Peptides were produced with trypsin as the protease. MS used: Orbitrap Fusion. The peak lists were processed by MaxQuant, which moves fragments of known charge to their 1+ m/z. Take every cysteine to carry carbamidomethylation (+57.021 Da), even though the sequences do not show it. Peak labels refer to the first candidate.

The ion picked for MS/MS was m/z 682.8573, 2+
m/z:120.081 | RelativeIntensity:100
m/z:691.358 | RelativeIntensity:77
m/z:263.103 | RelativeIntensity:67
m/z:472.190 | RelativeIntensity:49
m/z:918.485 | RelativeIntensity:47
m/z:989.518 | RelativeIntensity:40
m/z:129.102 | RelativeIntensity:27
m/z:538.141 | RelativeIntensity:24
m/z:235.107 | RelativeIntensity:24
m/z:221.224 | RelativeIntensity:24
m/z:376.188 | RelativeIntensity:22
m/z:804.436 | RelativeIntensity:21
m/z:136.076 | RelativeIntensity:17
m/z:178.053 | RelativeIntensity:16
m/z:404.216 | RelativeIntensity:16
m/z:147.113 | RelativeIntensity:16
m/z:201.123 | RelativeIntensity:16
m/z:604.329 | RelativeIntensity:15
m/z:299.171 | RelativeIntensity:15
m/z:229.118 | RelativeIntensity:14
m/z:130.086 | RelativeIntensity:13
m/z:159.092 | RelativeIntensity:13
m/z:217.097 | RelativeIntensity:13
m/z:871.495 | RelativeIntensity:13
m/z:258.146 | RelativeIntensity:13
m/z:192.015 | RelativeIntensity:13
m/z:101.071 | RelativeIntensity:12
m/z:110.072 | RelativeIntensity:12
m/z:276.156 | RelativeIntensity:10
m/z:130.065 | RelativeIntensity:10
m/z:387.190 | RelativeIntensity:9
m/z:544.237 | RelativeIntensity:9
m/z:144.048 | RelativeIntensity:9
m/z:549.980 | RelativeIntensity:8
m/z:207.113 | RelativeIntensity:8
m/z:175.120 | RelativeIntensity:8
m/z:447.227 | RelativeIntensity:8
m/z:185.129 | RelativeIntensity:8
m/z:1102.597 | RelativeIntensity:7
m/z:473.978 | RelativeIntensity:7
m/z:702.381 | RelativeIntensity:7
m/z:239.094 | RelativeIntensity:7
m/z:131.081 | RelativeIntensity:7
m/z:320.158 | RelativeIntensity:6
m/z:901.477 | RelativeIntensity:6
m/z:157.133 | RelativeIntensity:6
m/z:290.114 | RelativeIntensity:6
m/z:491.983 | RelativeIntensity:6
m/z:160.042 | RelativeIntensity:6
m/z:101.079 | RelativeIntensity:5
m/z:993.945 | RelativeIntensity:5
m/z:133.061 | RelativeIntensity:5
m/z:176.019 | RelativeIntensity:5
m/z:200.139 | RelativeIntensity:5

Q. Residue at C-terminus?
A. Lysine [K].

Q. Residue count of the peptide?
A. Peptide length = 12 residues.

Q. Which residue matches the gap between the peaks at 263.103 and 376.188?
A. Gap of 113.085 observed, consistent with residue mass 113.084 for leucine or isoleucine (L/I).

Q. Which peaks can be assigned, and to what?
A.
ion	m/z
y1 +K	147.113
y2 +E	276.156
y3 +Q	404.216
y5 +SL	604.329
y6 +S	691.358
y7 +L	804.436
y8 +N	918.485
y9 +A	989.518
y10 +L	1102.597
b2 +FD	263.103
b3 +L	376.188
b4 +A	447.227
y1-H2O	129.102
y1-NH3	130.086
y2-H2O	258.146
y3-NH3	387.190
y8-NH3	901.477
b5-NH3	544.237
a2	235.107
LA-CO internal	157.133
LA internal	185.129
LS internal	201.123
DL internal	229.118
LAN internal	299.171
Imm-Q	101.071
Imm-F	120.081

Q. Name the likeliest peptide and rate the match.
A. FDLANLSSLQEK (near certain, 99%)

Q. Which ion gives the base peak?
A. The peak at m/z 120.081 is assigned to Imm-F, which represents the immonium ion of phenylalanine.

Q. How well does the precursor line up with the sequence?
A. Using the theoretical m/z of 682.8564, one obtains an error of +1.2 ppm.

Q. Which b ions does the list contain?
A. b2, b3 and b4.

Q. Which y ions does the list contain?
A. y1, y2, y3, y5, y6, y7, y8, y9 and y10.